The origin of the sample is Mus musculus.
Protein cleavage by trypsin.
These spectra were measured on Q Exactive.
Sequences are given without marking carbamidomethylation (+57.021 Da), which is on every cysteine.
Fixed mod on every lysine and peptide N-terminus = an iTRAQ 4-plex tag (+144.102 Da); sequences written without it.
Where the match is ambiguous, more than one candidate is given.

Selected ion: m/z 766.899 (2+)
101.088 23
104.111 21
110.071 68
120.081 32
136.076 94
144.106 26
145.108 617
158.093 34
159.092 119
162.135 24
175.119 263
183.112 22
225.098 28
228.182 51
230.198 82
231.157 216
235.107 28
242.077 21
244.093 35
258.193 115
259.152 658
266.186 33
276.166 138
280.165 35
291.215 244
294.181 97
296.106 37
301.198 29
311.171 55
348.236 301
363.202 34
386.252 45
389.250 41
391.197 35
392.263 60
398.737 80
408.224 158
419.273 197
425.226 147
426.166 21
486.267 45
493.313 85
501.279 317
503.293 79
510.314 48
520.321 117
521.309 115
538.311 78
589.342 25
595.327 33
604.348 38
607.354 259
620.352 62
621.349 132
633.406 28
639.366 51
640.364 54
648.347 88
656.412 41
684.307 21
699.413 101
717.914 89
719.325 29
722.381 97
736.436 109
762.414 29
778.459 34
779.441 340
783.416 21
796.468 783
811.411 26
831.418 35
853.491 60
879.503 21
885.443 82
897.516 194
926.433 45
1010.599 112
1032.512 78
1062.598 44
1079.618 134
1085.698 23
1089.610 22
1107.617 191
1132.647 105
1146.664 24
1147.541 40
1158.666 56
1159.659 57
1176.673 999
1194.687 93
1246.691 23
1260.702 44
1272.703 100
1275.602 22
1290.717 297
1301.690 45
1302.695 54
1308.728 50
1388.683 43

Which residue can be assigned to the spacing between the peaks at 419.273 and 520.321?
The spacing comes out at 101.048. That corresponds to threonine (T), residue mass 101.048.

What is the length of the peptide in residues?
It has 11 residues.

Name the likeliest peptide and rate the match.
{"LQDFYDSTAGK": "90%"}

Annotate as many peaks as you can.
145.108 [whole tag], 501.279 [b3], 348.236 [y2], 607.354 [y5], 291.215 [y1], 419.273 [y3], 520.321 [y4], 258.193 [b1], 722.381 [y6], 136.076 [Y immonium], 648.347 [b4], 885.443 [y7], 230.198 [a1], 503.293 [y4-NH3], 1032.512 [y8], 620.352 [a4], 386.252 [b2], 926.433 [b6], 1147.541 [y9], 120.081 [F immonium], 811.411 [b5], 589.342 [y5-H2O], 1275.602 [y10], 426.166 [DFY internal], 783.416 [a5]